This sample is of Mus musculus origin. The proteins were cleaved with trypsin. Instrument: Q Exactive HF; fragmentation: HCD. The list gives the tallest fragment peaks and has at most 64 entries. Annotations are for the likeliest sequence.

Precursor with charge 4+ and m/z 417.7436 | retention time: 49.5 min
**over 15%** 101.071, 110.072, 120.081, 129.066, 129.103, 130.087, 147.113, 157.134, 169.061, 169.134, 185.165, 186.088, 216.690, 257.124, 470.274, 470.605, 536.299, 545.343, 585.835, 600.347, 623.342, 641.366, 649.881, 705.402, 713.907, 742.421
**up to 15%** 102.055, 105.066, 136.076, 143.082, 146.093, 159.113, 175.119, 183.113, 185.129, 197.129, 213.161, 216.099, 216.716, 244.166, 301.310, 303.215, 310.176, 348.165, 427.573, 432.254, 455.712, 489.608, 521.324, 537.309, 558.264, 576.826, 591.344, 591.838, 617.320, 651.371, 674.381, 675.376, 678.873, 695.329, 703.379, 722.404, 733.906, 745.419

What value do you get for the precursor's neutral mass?
It comes to 1666.945 Da, via (m/z − 1.00728) × 4.

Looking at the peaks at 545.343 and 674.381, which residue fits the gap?
Peak-to-peak difference 129.038; matches glutamate (E), residue mass 129.043.

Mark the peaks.
immonium Q	101.071
immonium E	102.055
y1-H2O	129.103
y1-NH3	130.087
y1	147.113
a2	157.134
b2	185.129
int. AGQ	257.124
y2	303.215
y3	432.254
y4	545.343
y10-H2O^2+	591.344
y10-NH3^2+	591.838
y10^2+	600.347
y11-NH3^2+	641.366
y11^2+	649.881
y5	674.381
y12-NH3^2+	705.402
y12^2+	713.907
y13-NH3^2+	733.906
y13^2+	742.421
y6	745.419

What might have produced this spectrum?
IAGQVGRLQAELERK (confidence 99%)

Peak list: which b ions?
b2.

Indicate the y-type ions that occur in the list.
y1, y2, y3, y4, y5, y6, y10, y11, y12 and y13.

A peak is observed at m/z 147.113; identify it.
Peak at m/z 147.113, assigned y1: the last residue (K), charge 1+.